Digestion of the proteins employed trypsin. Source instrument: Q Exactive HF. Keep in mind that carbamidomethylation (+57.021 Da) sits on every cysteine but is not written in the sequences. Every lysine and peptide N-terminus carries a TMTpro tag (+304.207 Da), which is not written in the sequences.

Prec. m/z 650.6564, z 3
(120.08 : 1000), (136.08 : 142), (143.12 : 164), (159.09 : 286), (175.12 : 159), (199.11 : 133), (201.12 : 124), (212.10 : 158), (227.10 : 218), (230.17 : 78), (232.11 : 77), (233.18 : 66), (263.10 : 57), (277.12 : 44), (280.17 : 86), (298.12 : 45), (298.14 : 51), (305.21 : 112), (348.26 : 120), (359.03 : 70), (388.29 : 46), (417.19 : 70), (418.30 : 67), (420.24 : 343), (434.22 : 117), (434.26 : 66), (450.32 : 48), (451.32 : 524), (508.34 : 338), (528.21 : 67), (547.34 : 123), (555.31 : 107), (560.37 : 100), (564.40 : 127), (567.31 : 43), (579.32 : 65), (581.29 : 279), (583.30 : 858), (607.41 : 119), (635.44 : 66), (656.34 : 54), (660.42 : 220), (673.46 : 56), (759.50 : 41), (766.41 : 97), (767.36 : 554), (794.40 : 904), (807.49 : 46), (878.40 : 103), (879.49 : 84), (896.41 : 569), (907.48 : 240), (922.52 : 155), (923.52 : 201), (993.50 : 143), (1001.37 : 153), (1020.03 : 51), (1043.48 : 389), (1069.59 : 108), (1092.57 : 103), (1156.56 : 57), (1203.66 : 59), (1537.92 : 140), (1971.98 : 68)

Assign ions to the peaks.
y1+ 175.12
y3+ 434.22
y4+ 581.29
y5+ 767.36
y6+ 896.41
y7+ 1043.48
y8+ 1156.56
b1+ 420.24
b2+ 583.30
b4+ 794.40
b5+ 907.48
y3-NH3+ 417.19
y6-H2O+ 878.40
a2+ 555.31
a4+ 766.41
a5+ 879.49
internal-PN 212.10
internal-FE 277.12
immonium F 120.08
immonium Y 136.08
immonium W 159.09
whole tag 305.21

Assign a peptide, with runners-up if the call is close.
DYPNLFEWFCVR
Estimated confidence: 0.99

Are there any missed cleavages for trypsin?
It has none.

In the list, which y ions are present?
y1, y3, y4, y5, y6, y7 and y8.